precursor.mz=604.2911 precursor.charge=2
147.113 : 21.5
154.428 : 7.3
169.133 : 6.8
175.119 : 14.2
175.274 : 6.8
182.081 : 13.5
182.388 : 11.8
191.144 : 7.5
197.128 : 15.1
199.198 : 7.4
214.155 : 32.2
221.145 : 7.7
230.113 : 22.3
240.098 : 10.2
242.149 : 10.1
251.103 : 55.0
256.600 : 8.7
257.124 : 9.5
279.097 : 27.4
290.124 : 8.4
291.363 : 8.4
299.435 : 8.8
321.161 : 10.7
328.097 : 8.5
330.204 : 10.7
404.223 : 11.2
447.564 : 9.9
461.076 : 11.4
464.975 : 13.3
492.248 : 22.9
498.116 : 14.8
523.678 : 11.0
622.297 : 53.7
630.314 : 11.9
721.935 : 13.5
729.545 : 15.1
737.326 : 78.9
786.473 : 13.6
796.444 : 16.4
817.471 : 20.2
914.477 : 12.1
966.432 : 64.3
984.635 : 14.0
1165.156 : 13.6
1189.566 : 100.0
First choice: QLTQDMSTQR (0.99)
Formula: C47H82N16O19S | Theoretical neutral mass: 1206.5663 Da | Precursor mass error: +1.1 ppm | Explained intensity: 30% | Backbone bonds with an ion: 5 of 9 | Precursor neutral mass: 1206.568 Da | Residues the ladder does not order: Q1-L2, T3-Q4, M6-S7, T8-Q9
Assigned peaks:
147.113 : 21.5 none
154.428 : 7.3 none
169.133 : 6.8 none
175.119 : 14.2 y1
175.274 : 6.8 none
182.081 : 13.5 none
182.388 : 11.8 none
191.144 : 7.5 none
197.128 : 15.1 none
199.198 : 7.4 none
214.155 : 32.2 a2
221.145 : 7.7 none
230.113 : 22.3 none
240.098 : 10.2 none
242.149 : 10.1 b2
251.103 : 55.0 none
256.600 : 8.7 none
257.124 : 9.5 none
279.097 : 27.4 none
290.124 : 8.4 none
291.363 : 8.4 none
299.435 : 8.8 none
321.161 : 10.7 none
328.097 : 8.5 none
330.204 : 10.7 none
404.223 : 11.2 y3
447.564 : 9.9 none
461.076 : 11.4 none
464.975 : 13.3 none
492.248 : 22.9 none
498.116 : 14.8 none
523.678 : 11.0 none
622.297 : 53.7 y5
630.314 : 11.9 none
721.935 : 13.5 none
729.545 : 15.1 none
737.326 : 78.9 y6
786.473 : 13.6 none
796.444 : 16.4 none
817.471 : 20.2 none
914.477 : 12.1 none
966.432 : 64.3 y8
984.635 : 14.0 none
1165.156 : 13.6 none
1189.566 : 100.0 none

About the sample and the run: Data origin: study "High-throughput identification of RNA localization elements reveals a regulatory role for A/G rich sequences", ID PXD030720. The sample comes from Mus musculus. Sample details: material: RNA pull-down eluate from differentiated neuronal cell lysate; extract: desthiobiotinylated RNA affinity purification. The protease here was trypsin. Instrument: Q Exactive HF. Fragment peaks have been charge-reduced to 1+ wherever their charge could be determined.